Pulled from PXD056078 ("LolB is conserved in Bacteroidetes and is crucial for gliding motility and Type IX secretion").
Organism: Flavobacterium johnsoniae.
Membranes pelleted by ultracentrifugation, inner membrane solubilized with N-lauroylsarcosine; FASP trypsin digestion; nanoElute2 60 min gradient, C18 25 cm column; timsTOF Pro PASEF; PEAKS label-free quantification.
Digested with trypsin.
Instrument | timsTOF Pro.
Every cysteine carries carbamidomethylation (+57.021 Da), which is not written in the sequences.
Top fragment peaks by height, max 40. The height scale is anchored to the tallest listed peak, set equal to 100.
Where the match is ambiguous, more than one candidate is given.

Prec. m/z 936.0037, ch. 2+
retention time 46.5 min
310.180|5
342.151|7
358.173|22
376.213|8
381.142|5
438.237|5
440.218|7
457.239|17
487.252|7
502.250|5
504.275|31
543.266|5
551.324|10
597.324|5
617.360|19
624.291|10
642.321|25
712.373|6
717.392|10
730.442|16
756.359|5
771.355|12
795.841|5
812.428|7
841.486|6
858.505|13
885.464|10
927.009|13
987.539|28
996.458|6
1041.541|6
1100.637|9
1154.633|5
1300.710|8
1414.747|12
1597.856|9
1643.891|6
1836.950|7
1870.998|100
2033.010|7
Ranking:
#1 TQQVNAELEQLIQTAGK - near certain
Formula: C79H135N23O29
Precursor mass error: +7.1 ppm
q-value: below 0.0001
From protein: Outer membrane protein, cobalt-zinc-cadmium efflux system (SAMN05444388_10747, A0A1M5QJG1)
Organism: Flavobacterium johnsoniae
Precursor neutral mass: 1869.993 Da
Order not fixed by the main ion series: T14-K17
Fragment matches:
504.28 → y5
987.54 → y9
642.32 → b6
358.17 → b3
617.36 → y6
457.24 → b4
730.44 → y7
858.51 → y8
927.01 → prec-H2O 2+
771.36 → b7
1414.75 → y13
885.46 → y16 2+
1100.64 → y10
376.21 → y4
1300.71 → y12
487.25 → y5-NH3
812.43 → y15-H2O 2+
440.22 → b4-NH3
996.46 → b9-NH3
841.49 → y8-NH3